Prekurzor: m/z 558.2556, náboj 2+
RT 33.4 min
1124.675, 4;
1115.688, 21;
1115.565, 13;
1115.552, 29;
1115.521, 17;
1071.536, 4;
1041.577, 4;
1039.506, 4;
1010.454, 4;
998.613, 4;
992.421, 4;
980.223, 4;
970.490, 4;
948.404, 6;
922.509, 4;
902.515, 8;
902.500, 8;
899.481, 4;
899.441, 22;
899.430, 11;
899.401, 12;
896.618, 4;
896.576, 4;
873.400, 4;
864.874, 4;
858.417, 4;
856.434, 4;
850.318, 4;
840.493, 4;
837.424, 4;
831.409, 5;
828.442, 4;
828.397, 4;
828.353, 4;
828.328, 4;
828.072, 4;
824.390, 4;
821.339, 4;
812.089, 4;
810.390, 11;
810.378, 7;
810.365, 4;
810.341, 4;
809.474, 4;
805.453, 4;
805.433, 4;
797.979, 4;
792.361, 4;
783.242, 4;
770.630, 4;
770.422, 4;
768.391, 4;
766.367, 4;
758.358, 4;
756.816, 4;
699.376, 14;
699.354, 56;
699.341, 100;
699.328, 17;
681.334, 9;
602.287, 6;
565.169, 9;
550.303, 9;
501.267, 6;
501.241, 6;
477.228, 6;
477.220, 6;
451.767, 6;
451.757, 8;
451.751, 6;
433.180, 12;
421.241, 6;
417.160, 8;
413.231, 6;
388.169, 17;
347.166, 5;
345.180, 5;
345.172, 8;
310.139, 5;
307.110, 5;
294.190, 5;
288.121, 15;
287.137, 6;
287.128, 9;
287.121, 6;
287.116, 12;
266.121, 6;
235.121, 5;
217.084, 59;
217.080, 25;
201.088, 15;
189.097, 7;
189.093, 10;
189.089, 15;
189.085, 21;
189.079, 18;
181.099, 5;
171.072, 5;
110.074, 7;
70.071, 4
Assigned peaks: y2 +HM 287.116; y3 +T 388.169; y4 +L 501.241; y5 +T 602.287; y6 +P 699.354; y7 +E 828.397; y8 +A 899.430; b2 +SE 217.080; b3 +A 288.121; b4 +E 417.160; y6-H2O 681.334; y7-H2O 810.378; y9-H2O 1010.454; a2 189.085; immonium H 110.074
Plausible peptides:
* SEAEPTLTHM, almost certain
Chemical formula: C46H74N12O18S | Calculated monoisotopic mass: 1114.4965 Da | Precursor mass error: +0.2 ppm | Intensity explained: 23% | Protein: NAD-dependent protein deacetylase sirtuin-7 (SIRT7, Q9NRC8) | Position in protein: 141-150 | Precursor neutral mass: 1114.497 Da | Order taken from the database: S1-E2, H9-M10

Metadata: The biological material was derived from Homo sapiens. Conditions of this sample: strain: LCL 721.220; material: B-lymphoblast cell line; genotype: HLA-B*44:05 with tapasin; extract: MHC class I immunoaffinity purified peptides, acid eluted; fraction: 2. The peptides were not produced by a protease digestion step. Note that the instrument was TripleTOF 5600.